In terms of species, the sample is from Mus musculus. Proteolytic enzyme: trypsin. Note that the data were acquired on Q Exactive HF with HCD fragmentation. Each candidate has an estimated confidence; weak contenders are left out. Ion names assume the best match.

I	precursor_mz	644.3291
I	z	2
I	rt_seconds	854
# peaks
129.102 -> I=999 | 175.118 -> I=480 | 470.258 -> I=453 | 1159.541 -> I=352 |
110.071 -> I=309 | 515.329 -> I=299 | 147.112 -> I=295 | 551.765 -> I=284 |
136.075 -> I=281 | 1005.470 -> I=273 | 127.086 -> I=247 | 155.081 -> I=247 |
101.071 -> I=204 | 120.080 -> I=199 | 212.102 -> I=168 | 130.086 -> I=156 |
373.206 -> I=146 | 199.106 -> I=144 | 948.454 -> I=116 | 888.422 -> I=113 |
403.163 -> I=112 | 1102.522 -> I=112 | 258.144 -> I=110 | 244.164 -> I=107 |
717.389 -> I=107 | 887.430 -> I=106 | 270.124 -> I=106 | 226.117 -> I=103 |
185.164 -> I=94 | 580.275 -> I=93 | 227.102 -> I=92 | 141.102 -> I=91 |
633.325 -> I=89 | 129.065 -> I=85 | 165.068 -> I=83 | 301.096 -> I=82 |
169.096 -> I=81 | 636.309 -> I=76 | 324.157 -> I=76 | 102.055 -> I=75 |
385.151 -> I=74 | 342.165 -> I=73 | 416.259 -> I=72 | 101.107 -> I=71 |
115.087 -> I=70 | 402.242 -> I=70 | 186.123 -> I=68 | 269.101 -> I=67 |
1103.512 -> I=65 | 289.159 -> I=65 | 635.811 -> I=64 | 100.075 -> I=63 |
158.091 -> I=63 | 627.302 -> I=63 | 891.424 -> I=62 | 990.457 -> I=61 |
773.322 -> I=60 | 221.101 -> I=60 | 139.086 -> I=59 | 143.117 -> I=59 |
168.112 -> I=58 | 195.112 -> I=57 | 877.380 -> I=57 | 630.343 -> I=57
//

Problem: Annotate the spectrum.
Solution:
175.118	y1 +R
289.159	y2 +N
402.242	y3 +L
515.329	y4 +L
630.343	y5 +D
717.389	y6 +S
891.424	y7 +C[+71.0371]
948.454	y8 +G
1005.470	y9 +G
1102.522	y10 +P
551.765	y10^2+
1159.541	y11 +G
580.275	y11^2+
186.123	b2 +KG
773.322	b8
158.091	y1-17
168.112	b2-18
169.096	b2-17
101.107	a1
635.811	parent-17^2+
212.102	internal GPG
636.309	parent-17^2+ 13C

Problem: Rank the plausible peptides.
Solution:
1. KGPGGC[+71.0371]SDLLNR | 0.90

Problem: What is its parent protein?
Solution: NACHT, LRR and PYD domains-containing protein 3 (Nlrp3, Q8R4B8), residues 543 to 554.

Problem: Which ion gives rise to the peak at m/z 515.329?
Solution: The peak at m/z 515.329 is y4: the last 4 residues (LLNR), charge 1+.

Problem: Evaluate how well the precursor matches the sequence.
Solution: A theoretical m/z of 644.3273 puts the error at +2.7 ppm.

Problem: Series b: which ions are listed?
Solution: b2 and b8.